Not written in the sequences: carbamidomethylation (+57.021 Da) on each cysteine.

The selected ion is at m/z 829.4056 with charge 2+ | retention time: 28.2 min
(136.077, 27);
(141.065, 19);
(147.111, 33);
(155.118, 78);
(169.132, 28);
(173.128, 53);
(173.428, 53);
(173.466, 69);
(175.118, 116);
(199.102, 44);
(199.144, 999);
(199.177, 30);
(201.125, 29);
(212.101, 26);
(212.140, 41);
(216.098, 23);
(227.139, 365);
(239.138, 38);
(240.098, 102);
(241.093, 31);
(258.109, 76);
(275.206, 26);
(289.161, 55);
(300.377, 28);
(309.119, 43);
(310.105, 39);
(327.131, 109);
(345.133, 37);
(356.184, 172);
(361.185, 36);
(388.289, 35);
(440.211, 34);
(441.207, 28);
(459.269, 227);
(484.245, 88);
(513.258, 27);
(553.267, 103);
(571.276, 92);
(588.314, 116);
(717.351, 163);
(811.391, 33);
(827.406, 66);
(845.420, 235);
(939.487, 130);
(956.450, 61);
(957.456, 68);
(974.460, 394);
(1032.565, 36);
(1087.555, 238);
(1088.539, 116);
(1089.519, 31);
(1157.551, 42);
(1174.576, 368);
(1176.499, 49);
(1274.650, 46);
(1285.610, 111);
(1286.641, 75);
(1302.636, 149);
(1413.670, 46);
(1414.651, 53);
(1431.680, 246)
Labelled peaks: 175.118 = y1, 289.161 = y2, 459.269 = y4, 588.314 = y5, 717.351 = y6, 845.420 = y7, 974.460 = y8, 1087.555 = y9, 1174.576 = y10, 1302.636 = y11, 1431.680 = y12, 227.139 = b2, 356.184 = b3, 484.245 = b4, 571.276 = b5, 827.406 = y7-H2O, 956.450 = y8-H2O, 1157.551 = y10-NH3, 1285.610 = y11-NH3, 1413.670 = y12-H2O, 1414.651 = y12-NH3, 553.267 = b5-H2O, 199.144 = a2, 173.128 = SI-CO internal, 201.125 = SI internal, 216.098 = QS internal, 240.098 = EQ-H2O internal, 258.109 = EQ internal, 957.456 = y8-H2O 13C
Possible identities:
1. (+42.01)-AIEQSIEQEEGLNR - medium
Precursor neutral mass: 1656.797 Da

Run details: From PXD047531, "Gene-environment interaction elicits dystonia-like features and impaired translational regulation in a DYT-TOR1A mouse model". Biological source: Mus musculus. The sample: material: cerebral cortex; treatment: naive (no nerve injury); fraction: 5. Enzyme used for proteolysis: trypsin. Mass spectrometer Orbitrap Fusion, fragmentation HCD.